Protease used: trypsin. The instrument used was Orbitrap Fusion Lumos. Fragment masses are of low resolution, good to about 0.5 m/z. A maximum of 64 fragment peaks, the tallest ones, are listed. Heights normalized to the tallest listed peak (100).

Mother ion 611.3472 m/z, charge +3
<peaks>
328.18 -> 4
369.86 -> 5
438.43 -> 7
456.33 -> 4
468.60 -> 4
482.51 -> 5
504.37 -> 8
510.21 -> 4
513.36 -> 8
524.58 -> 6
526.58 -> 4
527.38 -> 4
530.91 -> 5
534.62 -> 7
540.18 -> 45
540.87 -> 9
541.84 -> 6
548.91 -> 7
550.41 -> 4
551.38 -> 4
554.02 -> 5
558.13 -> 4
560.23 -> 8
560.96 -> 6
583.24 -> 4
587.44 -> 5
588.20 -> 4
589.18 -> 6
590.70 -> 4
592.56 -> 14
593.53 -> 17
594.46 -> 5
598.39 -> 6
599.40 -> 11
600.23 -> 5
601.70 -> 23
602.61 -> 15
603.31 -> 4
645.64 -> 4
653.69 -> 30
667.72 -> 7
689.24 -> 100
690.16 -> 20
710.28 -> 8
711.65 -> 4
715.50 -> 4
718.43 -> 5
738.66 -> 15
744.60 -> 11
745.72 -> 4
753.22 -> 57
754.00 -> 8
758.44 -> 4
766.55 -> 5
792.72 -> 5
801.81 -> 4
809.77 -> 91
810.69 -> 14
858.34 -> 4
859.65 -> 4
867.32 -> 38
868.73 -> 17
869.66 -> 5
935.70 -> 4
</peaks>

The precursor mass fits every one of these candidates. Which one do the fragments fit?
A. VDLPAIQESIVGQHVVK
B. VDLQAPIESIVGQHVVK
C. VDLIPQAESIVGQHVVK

It's B: VDLQAPIESIVGQHVVK. Ion matches (b and y): 8 for A, 12 for B and 8 for C.

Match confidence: high
Peak annotations: y7 at 766.55; y12++ at 653.69; y13++ at 689.24; y14++ at 753.22; y15++ at 809.77; y15+++ at 540.18; y16++ at 867.32; b4 at 456.33; b5 at 527.38; b14++ at 744.60